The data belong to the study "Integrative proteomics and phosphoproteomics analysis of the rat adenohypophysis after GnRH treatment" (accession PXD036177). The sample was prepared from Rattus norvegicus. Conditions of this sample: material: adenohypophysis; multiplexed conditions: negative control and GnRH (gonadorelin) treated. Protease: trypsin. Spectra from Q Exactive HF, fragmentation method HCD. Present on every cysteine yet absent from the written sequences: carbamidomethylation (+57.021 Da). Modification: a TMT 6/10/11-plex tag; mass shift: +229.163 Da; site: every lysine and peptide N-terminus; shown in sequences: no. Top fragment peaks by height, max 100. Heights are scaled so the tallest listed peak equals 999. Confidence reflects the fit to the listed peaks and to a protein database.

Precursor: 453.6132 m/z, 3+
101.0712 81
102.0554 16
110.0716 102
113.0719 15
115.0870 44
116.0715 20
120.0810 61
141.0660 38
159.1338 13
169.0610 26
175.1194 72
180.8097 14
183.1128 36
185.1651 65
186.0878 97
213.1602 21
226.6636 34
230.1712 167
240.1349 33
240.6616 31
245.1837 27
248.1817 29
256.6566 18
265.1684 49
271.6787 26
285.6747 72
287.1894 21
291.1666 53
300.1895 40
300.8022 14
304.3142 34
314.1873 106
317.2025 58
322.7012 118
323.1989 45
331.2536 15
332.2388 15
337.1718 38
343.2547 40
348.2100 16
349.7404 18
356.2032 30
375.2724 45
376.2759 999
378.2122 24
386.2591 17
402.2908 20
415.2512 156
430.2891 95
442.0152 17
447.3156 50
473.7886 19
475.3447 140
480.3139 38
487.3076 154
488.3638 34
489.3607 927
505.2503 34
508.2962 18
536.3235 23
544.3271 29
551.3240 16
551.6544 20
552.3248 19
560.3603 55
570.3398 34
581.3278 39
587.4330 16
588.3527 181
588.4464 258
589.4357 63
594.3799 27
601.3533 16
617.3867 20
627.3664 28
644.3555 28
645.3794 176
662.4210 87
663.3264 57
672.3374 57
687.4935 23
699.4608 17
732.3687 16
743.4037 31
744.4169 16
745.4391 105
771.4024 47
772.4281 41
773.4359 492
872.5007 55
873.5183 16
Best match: GQPCVLVK
P(correct): 98%
Molecular formula: C55[13C]8H109N13[15N]2O15S
Monoisotopic mass: 1357.8157 Da
Measured neutral mass: 1357.818 Da
Matched peaks: 101.07 (immonium Q) | 230.17 (tag ion) | 287.19 (b1) | 376.28 (y1) | 415.25 (b2) | 475.34 (y2) | 672.34 (b4) | 687.49 (y4) | 743.40 (a5) | 771.40 (b5)